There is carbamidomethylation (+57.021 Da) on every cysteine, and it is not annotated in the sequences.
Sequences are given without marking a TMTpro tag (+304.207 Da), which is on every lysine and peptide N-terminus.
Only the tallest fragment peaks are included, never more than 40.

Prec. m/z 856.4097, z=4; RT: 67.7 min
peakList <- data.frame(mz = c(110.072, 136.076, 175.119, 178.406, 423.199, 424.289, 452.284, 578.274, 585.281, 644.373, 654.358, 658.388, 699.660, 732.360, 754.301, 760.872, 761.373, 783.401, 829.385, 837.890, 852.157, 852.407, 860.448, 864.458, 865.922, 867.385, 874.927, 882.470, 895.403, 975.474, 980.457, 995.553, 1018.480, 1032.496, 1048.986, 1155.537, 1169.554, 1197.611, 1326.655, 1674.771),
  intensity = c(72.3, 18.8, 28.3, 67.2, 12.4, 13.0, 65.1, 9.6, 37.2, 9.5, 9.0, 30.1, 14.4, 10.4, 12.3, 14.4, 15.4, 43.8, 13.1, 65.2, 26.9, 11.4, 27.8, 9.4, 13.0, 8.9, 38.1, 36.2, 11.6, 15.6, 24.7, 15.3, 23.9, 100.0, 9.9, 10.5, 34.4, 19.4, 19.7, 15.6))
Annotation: y1+ 175.119, y5+ 658.388, y7+ 860.448, y8+ 975.474, y9+ 1032.496, y10+ 1169.554, y10++ 585.281, y15+ 1674.771, y15++ 837.890, y16++ 895.403, y18++ 980.457, y19++ 1048.986, y19+++ 699.660, b1+ 452.284, b2+ 654.358, b3+ 783.401, b4+ 882.470, b5+ 995.553, b7+ 1197.611, b8+ 1326.655, b9++ 732.360, b10++ 760.872, b12++ 874.927, y15-NH3++ 829.385, b4-H2O+ 864.458, b12-H2O++ 865.922, a1+ 424.289, prec-NH3++++ 852.157, internal HGID 423.199, imm. H 110.072, imm. Y 136.076, b10++ iso1 761.373, prec-NH3++++ iso1 852.407
Putative peptide: FW[Oxidation]EVISDEHGIDPTGSYHGDSDLQLER (probable, 90%)
Modifications: oxidation on W2
Calculated mass: 3421.6023 Da
Explained intensity: 86%
Observed mass: 3421.610 Da

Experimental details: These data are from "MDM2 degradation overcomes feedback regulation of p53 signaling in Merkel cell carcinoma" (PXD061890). Organism(s): Homo sapiens. The sample was digested using trypsin. Spectra from Orbitrap Fusion Lumos, fragmentation method HCD.